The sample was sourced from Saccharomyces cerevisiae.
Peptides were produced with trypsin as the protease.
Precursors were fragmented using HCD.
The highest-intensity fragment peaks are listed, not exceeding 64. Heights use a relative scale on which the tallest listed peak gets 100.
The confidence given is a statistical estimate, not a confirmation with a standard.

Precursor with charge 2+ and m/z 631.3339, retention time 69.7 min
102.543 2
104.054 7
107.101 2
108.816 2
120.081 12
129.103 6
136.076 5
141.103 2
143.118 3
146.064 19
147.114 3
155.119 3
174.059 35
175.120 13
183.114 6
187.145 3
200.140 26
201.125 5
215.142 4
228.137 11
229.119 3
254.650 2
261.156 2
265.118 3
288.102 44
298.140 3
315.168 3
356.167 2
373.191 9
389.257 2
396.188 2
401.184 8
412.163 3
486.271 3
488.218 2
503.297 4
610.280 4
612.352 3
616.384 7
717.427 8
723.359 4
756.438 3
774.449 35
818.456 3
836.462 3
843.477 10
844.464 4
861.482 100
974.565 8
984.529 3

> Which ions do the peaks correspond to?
[(861.48, "y8"), (288.10, "b2"), (774.45, "y7"), (174.06, "b1"), (200.14, "internal-NI-CO"), (146.06, "a1"), (175.12, "y1"), (228.14, "internal-NI"), (843.48, "y8-H2O"), (373.19, "a3"), (717.43, "y6"), (401.18, "b3"), (974.57, "y9"), (616.38, "y5"), (104.05, "M immonium"), (183.11, "internal-IS-H2O"), (201.13, "internal-IS"), (503.30, "y4"), (215.14, "internal-TL"), (486.27, "y4-NH3"), (315.17, "internal-NIS"), (756.44, "y7-H2O"), (187.15, "internal-TL-CO"), (488.22, "b4")]

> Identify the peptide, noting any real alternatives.
[Acetyl]-MNISGTLNTLR (0.99)